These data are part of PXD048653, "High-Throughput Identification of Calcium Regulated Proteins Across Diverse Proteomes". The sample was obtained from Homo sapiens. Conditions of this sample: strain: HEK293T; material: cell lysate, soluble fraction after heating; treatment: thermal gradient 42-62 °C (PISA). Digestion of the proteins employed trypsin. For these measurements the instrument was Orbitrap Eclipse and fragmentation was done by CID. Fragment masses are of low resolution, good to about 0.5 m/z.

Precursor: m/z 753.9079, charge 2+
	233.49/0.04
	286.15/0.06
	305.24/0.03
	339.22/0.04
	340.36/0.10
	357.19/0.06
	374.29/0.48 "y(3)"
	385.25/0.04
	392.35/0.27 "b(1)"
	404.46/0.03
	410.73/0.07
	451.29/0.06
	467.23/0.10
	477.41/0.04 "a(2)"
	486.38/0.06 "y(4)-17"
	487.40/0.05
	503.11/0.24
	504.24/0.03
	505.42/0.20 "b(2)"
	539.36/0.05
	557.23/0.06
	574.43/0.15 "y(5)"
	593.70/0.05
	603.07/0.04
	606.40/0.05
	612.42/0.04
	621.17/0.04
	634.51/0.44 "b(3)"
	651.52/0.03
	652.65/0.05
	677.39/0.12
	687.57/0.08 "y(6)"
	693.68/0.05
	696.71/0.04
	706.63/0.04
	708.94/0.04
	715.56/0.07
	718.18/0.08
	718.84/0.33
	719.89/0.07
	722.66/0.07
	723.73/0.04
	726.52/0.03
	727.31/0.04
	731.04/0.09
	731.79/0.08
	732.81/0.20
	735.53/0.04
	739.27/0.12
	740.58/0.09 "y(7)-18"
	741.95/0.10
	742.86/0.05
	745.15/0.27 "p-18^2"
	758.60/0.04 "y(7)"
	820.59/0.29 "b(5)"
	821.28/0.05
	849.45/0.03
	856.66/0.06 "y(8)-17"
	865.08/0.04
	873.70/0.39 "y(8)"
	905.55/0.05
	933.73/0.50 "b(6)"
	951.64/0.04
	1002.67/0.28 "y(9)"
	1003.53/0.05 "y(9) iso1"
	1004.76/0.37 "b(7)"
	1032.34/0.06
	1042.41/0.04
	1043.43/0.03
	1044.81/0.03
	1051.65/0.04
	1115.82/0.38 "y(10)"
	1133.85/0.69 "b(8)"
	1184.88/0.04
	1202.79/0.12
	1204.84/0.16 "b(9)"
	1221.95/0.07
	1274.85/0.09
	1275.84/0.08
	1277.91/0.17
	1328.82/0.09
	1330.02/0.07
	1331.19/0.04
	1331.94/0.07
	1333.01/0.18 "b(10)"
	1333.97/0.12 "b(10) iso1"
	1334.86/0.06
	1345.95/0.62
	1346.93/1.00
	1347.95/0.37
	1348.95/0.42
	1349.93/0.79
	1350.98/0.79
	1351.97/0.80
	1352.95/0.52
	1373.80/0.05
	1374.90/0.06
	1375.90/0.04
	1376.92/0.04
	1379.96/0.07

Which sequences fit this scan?
(+304.21)-SLEDALAEAQR [99%]